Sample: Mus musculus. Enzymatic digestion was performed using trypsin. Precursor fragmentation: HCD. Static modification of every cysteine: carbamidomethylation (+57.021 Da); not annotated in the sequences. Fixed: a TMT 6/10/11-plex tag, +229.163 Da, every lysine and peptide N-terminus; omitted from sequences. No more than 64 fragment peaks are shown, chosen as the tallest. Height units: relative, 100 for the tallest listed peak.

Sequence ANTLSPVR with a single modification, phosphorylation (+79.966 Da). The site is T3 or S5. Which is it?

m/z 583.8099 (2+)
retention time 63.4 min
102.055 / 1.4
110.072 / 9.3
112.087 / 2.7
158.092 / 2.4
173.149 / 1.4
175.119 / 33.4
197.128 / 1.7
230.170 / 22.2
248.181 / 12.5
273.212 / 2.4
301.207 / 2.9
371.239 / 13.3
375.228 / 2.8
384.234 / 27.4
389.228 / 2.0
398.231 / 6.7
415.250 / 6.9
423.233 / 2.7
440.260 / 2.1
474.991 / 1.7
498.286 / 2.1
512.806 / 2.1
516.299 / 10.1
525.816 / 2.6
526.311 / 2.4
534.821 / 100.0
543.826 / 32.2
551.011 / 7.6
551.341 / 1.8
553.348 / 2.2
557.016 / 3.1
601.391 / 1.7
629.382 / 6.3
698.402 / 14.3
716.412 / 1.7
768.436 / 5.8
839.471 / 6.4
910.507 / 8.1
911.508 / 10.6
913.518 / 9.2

The signal assigned to b3 at 516.299 and b4 at 629.382 is compatible with S5 and not with T3. Assigned site S5: ANTLS(+79.97)PVR.

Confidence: secure, 99%
Peak assignments: y1 +R = 175.119 | y3 +PV = 371.239 | b1 +A = 301.207 | b2 +N = 415.250 | b3 +T = 516.299 | b4 +L = 629.382 | y1-NH3 = 158.092 | y4-H3PO4 = 440.260 | y5-H3PO4 = 553.348 | y7-H3PO4 = 768.436 | b3-H2O = 498.286 | b5-H3PO4 = 698.402 | a1 = 273.212 | a4 = 601.391 | precursor-H3PO4++ = 534.821 | internal PV = 197.128 | immonium R-NH3 = 112.087 | whole tag = 230.170